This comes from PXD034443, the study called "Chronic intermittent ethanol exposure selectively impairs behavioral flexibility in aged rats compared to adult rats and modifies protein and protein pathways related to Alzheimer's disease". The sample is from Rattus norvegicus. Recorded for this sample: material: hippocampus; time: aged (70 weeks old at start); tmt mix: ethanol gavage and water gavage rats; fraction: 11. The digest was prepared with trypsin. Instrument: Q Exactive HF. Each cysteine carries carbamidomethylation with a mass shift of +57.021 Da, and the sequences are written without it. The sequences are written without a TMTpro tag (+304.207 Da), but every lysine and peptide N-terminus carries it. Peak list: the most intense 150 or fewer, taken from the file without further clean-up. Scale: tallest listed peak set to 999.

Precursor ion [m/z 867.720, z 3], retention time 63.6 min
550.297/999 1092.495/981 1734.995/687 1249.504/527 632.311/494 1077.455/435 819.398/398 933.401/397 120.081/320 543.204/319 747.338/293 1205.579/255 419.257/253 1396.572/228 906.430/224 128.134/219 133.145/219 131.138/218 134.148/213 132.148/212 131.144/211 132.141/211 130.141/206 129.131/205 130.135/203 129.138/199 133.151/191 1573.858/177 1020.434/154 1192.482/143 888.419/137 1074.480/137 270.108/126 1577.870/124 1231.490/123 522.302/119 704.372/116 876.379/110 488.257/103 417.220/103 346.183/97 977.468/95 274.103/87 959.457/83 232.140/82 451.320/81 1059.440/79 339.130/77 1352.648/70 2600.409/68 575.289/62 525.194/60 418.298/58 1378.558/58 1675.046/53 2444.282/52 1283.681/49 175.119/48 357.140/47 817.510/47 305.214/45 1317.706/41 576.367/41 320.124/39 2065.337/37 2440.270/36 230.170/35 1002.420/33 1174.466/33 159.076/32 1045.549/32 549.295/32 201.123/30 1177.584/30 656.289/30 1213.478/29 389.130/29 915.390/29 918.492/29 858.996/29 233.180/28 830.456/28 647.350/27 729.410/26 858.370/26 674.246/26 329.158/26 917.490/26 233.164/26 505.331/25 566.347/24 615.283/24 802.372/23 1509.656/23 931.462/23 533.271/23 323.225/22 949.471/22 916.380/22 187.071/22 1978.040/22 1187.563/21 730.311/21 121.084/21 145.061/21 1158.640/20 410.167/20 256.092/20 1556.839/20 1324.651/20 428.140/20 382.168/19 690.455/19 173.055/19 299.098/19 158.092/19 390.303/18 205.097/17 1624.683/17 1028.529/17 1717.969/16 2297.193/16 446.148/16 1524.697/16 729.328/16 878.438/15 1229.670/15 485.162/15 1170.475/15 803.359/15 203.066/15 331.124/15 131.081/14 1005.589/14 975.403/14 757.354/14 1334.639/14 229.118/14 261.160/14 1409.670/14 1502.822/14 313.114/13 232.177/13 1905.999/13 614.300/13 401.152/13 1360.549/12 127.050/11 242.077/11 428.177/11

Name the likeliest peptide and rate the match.
NMPGDSADLFGDGSGEDGSAANGR (prob. 0.99)

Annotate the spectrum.
imm F = 120.081; imm F isotope = 121.084; internal GS-H2O = 127.050; reporter ion = 128.134; reporter ion = 129.131; reporter ion = 129.138; reporter ion = 130.135; reporter ion = 130.141; internal SA-CO = 131.081; reporter ion = 131.138; reporter ion = 131.144; reporter ion = 132.141; reporter ion = 132.148; reporter ion = 133.145; reporter ion = 133.151; reporter ion = 134.148; internal GS = 145.061; y1-NH3 = 158.092; internal SA = 159.076; internal GD = 173.055; y1 = 175.119; internal AD = 187.071; internal DL-CO = 201.123; internal DS = 203.066; internal FG = 205.097; internal DL = 229.118; y2 = 232.140; internal LF-CO = 233.164; internal DSA-H2O = 256.092; internal LF = 261.160; internal PGD = 270.108; internal DSA = 274.103; intact tag = 305.214; internal FGD = 320.124; y3-NH3 = 329.158; internal GDSA = 331.124; y3 = 346.183; internal PGDS = 357.140; internal DSAD = 389.130; y4 = 417.220; b1 = 419.257; internal PGDSA = 428.177; y5 = 488.257; a2 = 522.302; b2-NH3 = 533.271; internal PGDSAD = 543.204; b2 = 550.297; y6 = 575.289; y7-H2O = 614.300; y7-NH3 = 615.283; y7 = 632.311; b3 = 647.350; b4 = 704.372; y8-H2O = 729.328; y8-NH3 = 730.311; y8 = 747.338; b5-NH3 = 802.372; b5 = 819.398; y9-H2O = 858.370; y9 = 876.379; a6 = 878.438; b6-H2O = 888.419; b6 = 906.430; y10-H2O = 915.390; y10-NH3 = 916.380; y10 = 933.401; a7 = 949.471; b7-H2O = 959.457; b7 = 977.468; y11-H2O = 1002.420; y11 = 1020.434; y12-H2O = 1059.440; b8-H2O = 1074.480; y12 = 1077.455; b8 = 1092.495; y13-H2O = 1174.466; a9 = 1177.584; b9-H2O = 1187.563; y13 = 1192.482; b9 = 1205.579; y14-H2O = 1231.490; y14 = 1249.504; a10 = 1324.651; b10-H2O = 1334.639; b10 = 1352.648; y15-H2O = 1378.558; y15 = 1396.572; b11 = 1409.670; y16 = 1509.656; b12 = 1524.697; y17 = 1624.683
Another precursor seems to contribute: LSALQSTYDK [z=2] - y1 = 451.320; b2 = 505.331; y2 = 566.347; b3 = 576.367; y3 = 729.410; b5 = 817.510; y4 = 830.456; y5 = 917.490; b7 = 1005.589; y6 = 1045.549; y7 = 1158.640; y8 = 1229.670; b9 = 1283.681